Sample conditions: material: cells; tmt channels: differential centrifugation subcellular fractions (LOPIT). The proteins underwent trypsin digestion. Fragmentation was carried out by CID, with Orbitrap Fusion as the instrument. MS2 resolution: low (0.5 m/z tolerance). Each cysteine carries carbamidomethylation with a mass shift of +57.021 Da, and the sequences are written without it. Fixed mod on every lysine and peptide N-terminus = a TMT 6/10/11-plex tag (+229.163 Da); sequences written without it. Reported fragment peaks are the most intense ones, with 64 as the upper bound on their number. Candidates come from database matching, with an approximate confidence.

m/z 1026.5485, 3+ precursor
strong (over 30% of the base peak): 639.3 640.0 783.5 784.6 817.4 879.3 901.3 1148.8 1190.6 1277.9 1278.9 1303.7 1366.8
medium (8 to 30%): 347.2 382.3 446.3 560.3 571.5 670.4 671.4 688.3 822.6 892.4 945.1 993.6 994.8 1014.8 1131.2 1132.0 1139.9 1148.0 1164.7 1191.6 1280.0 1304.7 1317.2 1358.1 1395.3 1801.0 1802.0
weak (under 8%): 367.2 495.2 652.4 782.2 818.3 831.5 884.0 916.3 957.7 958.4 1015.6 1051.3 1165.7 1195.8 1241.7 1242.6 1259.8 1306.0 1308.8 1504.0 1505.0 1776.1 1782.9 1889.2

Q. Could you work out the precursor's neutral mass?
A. Taking the proton mass 1.00728 off the m/z and then multiplying by 3 gives 3076.624 Da.

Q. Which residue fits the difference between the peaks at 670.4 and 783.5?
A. With a residue mass of 113.1, leucine or isoleucine (L/I) matches the gap of 113.1.

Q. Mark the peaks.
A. [(347.2, "y3 +GDR"), (446.3, "y4 +V"), (560.3, "y5 +N"), (688.3, "y6 +Q"), (817.4, "y7 +E"), (916.3, "y8 +V"), (1190.6, "y10 +CN"), (1303.7, "y11 +I"), (1801.0, "y16"), (901.3, "y16++"), (957.7, "y17++ +L"), (1014.8, "y18++ +N"), (1148.0, "y21++ +PIG"), (571.5, "b4"), (670.4, "b5 +V"), (783.5, "b6 +L"), (993.6, "b8 +PI"), (1164.7, "b10 +GN"), (1277.9, "b11 +L"), (1504.0, "b13 +PE"), (831.5, "b15++ +GT"), (1131.2, "b20++"), (1782.9, "y16-H2O"), (382.3, "b2-H2O"), (822.6, "b15-H2O++"), (879.3, "b16-H2O++"), (892.4, "y16-NH3++ or y16-H2O++"), (671.4, "b5 13C"), (784.6, "b6 13C"), (818.3, "y7 13C"), (1165.7, "b10 13C"), (1191.6, "y10 13C"), (1278.9, "b11 13C"), (1304.7, "y11 13C"), (1505.0, "b13 13C"), (1802.0, "y16 13C")]

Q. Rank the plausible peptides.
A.
1. AVGNVLPIGNLPEGTIICNVEQNVGDR	99%

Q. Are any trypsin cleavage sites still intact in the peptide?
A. No, none.

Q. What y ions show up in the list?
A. y3, y4, y5, y6, y7, y8, y10, y11, y16, y17, y18 and y21.

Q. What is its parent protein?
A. 60S ribosomal protein L8-3 (PAPYR_2809, A0ABQ8UP62), residues 590 to 616.

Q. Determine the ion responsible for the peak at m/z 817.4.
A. At m/z 817.4 the ion is y7, which denotes the last 7 residues (EQNVGDR), charge 1+.